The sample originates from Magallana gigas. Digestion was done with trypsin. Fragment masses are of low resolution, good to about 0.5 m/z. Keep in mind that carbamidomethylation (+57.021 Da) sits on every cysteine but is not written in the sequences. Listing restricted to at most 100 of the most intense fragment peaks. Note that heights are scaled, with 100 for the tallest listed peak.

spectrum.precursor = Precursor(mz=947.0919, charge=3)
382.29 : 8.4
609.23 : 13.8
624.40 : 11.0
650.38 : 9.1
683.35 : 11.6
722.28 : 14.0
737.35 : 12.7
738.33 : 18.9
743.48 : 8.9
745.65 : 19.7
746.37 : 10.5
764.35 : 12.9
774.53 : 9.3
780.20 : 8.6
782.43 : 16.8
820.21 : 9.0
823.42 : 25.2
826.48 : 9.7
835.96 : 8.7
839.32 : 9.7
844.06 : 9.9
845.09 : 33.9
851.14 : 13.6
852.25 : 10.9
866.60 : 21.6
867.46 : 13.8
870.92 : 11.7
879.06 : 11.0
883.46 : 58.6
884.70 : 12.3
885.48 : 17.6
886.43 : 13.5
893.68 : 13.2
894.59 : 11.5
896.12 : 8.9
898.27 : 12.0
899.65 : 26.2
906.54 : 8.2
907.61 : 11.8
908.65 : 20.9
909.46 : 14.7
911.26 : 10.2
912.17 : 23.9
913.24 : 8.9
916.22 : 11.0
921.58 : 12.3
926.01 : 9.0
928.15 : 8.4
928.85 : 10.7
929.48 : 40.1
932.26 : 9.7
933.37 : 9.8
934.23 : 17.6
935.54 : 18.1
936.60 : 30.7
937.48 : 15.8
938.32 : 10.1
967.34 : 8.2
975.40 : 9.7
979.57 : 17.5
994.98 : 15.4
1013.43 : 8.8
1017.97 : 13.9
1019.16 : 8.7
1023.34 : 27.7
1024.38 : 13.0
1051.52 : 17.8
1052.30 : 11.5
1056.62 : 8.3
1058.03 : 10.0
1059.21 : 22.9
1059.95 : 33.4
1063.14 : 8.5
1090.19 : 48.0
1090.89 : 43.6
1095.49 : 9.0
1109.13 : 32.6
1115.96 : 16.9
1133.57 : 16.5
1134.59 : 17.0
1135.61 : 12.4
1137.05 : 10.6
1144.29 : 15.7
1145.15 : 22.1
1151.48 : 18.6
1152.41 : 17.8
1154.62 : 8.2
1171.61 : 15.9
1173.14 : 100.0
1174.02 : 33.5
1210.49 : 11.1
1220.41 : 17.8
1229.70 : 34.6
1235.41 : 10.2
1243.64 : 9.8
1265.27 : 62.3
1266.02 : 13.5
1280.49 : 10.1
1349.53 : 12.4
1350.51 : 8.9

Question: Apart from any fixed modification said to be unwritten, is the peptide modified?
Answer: Negative.

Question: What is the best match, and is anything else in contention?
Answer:
1) FYALGAVCSHEGGPLEQGDIEDFDGR | secure, 99%

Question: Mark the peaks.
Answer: 1173.14 (y22++), 1265.27 (y24++), 1229.70 (y23++), 845.09 (b16++), 1109.13 (y20++), 1023.34 (y9), 738.33 (y6), 1151.48 (y10), 1051.52 (b20++), 979.57 (y18++), 1115.96 (b21++), 994.98 (b19++), 722.28 (b7), 609.23 (y5), 1024.38 (y9 M+1), 1349.53 (b13), 1235.41 (b11), 1280.49 (y11), 774.53 (y14++), 1350.51 (b13 M+1), 382.29 (b3)

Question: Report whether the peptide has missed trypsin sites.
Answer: None present.

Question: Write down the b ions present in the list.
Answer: b3, b7, b11, b13, b16, b19, b20 and b21.